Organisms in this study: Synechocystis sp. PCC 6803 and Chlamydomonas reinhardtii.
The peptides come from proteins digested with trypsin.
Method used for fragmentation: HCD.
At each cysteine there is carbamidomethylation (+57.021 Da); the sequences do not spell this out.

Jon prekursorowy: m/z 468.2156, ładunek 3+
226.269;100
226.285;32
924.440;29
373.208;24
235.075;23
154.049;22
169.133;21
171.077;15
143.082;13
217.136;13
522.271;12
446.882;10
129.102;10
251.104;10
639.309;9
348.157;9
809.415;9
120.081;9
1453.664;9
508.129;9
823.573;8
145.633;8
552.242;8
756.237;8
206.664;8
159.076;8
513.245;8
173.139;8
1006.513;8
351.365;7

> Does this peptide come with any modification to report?
Yes, record oxidation on M2.

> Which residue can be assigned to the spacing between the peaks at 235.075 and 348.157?
A gap of 113.082 fits leucine or isoleucine (L/I), residue mass 113.084.

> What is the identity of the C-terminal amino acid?
K, lysine.

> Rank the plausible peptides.
* SM[Oxidation]LMDAVEHPEK 0.99

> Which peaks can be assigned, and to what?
{"129.10": "y1-H2O", "171.08": "b2-CH4SO", "235.08": "b2", "348.16": "b3", "373.21": "y3", "446.88": "parent-CH4SO^3", "639.31": "y5", "809.42": "y7", "924.44": "y8"}

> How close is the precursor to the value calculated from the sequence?
The mass error is -1.3 ppm, as the calculated m/z is 468.2162.

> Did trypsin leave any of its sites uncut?
There are none.

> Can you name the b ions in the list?
b2 and b3.